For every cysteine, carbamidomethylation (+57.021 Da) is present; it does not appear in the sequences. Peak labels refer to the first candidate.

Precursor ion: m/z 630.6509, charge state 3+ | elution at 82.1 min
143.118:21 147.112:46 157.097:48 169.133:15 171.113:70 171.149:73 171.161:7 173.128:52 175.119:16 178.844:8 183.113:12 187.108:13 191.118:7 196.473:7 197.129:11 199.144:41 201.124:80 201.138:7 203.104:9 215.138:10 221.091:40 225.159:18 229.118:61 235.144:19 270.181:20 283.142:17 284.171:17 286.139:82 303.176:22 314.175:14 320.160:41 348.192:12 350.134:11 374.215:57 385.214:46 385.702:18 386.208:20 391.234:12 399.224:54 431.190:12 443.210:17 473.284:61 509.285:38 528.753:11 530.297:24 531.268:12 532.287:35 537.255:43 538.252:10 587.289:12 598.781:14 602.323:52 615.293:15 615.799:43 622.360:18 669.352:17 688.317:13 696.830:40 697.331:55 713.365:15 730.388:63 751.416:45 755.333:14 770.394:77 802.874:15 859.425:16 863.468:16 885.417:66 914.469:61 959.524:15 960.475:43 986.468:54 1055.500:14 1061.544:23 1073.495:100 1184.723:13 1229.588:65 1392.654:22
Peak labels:
  147.11 y1
  284.17 y2
  385.21 y3
  532.29 y4
  669.35 y5
  770.39 y6
  385.70 y6(2+)
  885.42 y7
  443.21 y7(2+)
  986.47 y8
  1073.50 y9
  537.26 y9(2+)
  1229.59 y11
  615.29 y11(2+)
  1392.65 y12
  696.83 y12(2+)
  171.11 b2
  270.18 b3
  399.22 b4
  1055.50 y9-H2O
  688.32 y12-NH3(2+)
  143.12 a2
  286.14 internal GVE
  320.16 internal VYG
  697.33 y12(2+) isotope
Proposed peptide: IGVEVYGVSTDTHFTHK [possible]; or LGVEVYGVSTDTHFTHK [possible]
These differ only by I and L, which have the same mass.
Neutral mass: 1888.931 Da

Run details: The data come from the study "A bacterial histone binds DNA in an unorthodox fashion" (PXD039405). Sample conditions: organism: Bdellovibrio bacteriovorus; material: cells; extract: whole cell extract; method: Q Exactive, HCD, 120 min gradient. Proteolysis: trypsin. Fragmented using HCD.